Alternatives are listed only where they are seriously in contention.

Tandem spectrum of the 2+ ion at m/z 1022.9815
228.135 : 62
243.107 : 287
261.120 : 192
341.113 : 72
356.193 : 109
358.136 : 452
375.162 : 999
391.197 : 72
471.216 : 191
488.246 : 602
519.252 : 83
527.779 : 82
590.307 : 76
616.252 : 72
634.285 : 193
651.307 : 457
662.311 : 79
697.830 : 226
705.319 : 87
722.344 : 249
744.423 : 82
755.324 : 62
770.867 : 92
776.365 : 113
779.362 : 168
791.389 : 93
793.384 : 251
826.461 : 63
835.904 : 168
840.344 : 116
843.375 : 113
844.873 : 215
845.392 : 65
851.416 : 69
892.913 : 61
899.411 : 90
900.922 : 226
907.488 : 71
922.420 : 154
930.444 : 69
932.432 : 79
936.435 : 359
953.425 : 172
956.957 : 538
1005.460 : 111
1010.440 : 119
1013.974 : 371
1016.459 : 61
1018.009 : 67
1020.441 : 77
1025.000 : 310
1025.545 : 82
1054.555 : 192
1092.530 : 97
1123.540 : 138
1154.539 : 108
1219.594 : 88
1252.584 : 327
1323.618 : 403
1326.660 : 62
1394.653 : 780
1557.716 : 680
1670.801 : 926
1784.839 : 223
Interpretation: DDINSAHSLGLEAAYINQN (99%)
Precursor error: -0.6 ppm
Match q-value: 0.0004
Specificity: one end was not made by the enzyme
Order not shown by the fragments: D1-I3, N4-A6, H7-S8
What each peak is:
375.162 y3
1670.801 b16
1394.653 b14
1557.716 b15
488.246 y4
956.957 b18^2
651.307 y5
358.136 y3-NH3
1323.618 b13
1013.974 prec-H2O^2
1252.584 b12
243.107 y2-H2O
793.384 y7
722.344 y6
697.830 b14^2
1784.839 b17
634.285 y5-NH3
261.120 y2
471.216 y4-NH3
953.425 b9
835.904 b16^2
779.362 b15^2
922.420 y8
1123.540 b11
1010.440 b10
840.344 b8
776.365 y7-NH3
356.193 int INQ
1092.530 y10
705.319 y6-NH3
519.252 int YINQ
662.311 b13^2
391.197 int YIN
616.252 b6
851.416 y16^2
228.135 int IN
892.913 b17^2

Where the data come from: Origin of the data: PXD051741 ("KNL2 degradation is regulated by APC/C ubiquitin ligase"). Organism of origin: Arabidopsis thaliana. Sample conditions: extract: IgG bead affinity purification, in-gel tryptic digest. The digest was prepared with trypsin. Data were collected on maXis.